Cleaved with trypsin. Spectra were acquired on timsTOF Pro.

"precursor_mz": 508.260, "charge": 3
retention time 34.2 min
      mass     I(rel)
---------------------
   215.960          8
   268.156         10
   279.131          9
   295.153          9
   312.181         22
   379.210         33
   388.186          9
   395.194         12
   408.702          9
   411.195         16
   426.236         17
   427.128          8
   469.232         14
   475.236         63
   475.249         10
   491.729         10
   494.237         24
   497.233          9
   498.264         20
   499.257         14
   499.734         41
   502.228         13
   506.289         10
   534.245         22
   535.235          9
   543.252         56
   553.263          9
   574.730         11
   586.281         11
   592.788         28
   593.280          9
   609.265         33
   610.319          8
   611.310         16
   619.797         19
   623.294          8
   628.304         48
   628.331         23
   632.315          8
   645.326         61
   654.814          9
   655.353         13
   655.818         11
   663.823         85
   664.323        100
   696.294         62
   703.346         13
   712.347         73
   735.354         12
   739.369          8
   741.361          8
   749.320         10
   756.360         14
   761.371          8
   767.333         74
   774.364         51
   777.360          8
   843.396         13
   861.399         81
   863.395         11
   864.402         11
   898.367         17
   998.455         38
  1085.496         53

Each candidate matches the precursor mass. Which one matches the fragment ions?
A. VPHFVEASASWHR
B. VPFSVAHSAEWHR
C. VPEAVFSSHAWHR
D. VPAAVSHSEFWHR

D (VPAAVSHSEFWHR). Looking at matched b and y ions, we get 4 for A, 5 for B, 4 for C and 13 for D.

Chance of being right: 99%
Assignments:
295.15	y2-NH3
312.18	y2
426.24	int PAAVS
475.24	y12+++
498.26	y3
499.73	y7++
534.25	y8-H2O++
543.25	y8++
592.79	y9++
619.80	y10-NH3++
628.30	y10++
645.33	y4
654.81	y11-H2O++
663.82	y11++
664.32	y11++ iso1
703.35	y12-H2O++
712.35	y12++
756.36	y5-H2O
774.36	y5
843.40	y6-H2O
861.40	y6
998.46	y7
1085.50	y8